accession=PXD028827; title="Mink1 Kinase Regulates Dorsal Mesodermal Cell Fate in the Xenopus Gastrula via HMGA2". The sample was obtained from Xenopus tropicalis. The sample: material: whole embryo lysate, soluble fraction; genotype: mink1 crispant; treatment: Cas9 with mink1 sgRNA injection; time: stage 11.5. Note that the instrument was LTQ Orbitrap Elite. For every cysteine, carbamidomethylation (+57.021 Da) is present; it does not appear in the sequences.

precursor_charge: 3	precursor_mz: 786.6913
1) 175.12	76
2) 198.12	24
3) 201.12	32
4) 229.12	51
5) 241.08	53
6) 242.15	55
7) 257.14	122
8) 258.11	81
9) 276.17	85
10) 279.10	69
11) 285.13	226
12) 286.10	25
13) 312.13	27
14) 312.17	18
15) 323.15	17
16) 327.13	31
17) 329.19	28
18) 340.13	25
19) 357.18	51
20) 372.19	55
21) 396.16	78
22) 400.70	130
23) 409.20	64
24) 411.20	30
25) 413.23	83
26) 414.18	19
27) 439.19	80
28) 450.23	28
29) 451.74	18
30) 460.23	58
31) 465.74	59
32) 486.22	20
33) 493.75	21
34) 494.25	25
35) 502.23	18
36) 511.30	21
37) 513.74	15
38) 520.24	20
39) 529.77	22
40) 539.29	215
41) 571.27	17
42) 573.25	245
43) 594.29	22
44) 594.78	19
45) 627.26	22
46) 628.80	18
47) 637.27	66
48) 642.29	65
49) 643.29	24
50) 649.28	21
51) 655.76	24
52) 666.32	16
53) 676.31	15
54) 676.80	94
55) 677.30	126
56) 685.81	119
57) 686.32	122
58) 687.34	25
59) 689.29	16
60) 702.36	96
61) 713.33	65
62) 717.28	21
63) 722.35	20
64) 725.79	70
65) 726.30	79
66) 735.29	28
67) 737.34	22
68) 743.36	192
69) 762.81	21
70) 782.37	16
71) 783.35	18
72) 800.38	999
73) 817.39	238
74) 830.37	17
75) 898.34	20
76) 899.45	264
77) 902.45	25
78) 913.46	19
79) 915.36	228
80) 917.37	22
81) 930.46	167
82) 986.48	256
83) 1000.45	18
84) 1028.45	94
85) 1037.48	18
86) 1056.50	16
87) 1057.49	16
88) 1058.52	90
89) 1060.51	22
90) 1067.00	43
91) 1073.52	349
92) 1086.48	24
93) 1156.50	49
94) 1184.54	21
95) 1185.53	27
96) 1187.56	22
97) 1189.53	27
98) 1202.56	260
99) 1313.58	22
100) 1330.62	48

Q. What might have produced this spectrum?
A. KS(+79.97)QNVYDLQESSVGGICHTR (0.99)

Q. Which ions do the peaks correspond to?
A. y1 +R = 175.12, y2 +T = 276.17, y3 +H = 413.23, y4 +C = 573.25, y6 +GI = 743.36, y6++ = 372.19, y7 +G = 800.38, y7++ = 400.70, y8 +V = 899.45, y8++ = 450.23, y9 +S = 986.48, y9++ = 493.75, y10 +S = 1073.52, y11 +E = 1202.56, y12 +Q = 1330.62, y13++ +L = 722.35, b5 = 637.27, b7 +YD = 915.36, b8 +L = 1028.45, b9 +Q = 1156.50, b10++ +E = 643.29, y7-H2O = 782.37, y7-NH3 = 783.35, y10-NH3 = 1056.50, y11-H2O = 1184.54, y11-NH3 = 1185.53, y12-NH3 = 1313.58, b2-H3PO4 = 198.12, b5-H3PO4 = 539.29, b6-H3PO4 = 702.36, b7-H3PO4 = 817.39, b7-NH3 = 898.34, b7-H3PO4++ = 409.20, b8-H3PO4 = 930.46, b8-H3PO4++ = 465.74, b9-H3PO4 = 1058.52, b9-H3PO4++ = 529.77, b10-H3PO4 = 1187.56, b10-H3PO4++ = 594.29, a3 = 396.16, a8 = 1000.45, int(DL-CO) = 201.12, int(DL) = 229.12, int(LQ) = 242.15, int(QE) = 258.11, int(YD) = 279.10, int(DLQ) = 357.18, int(DLQE) = 486.22, int(YDLQ) = 520.24, y9++ M+1 = 494.25, b10-H3PO4++ M+1 = 594.78, y10-NH3 M+1 = 1057.49

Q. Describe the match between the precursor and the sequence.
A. By calculation the m/z is 786.6897, which means an error of +2.1 ppm.

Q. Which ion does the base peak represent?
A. That peak, m/z 800.38, is y7: the last 7 residues (GGICHTR), charge 1+.

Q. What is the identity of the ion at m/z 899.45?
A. The ion at m/z 899.45 is y8, corresponding to the last 8 residues (VGGICHTR), charge 1+.

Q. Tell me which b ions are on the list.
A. b5, b7, b8, b9 and b10.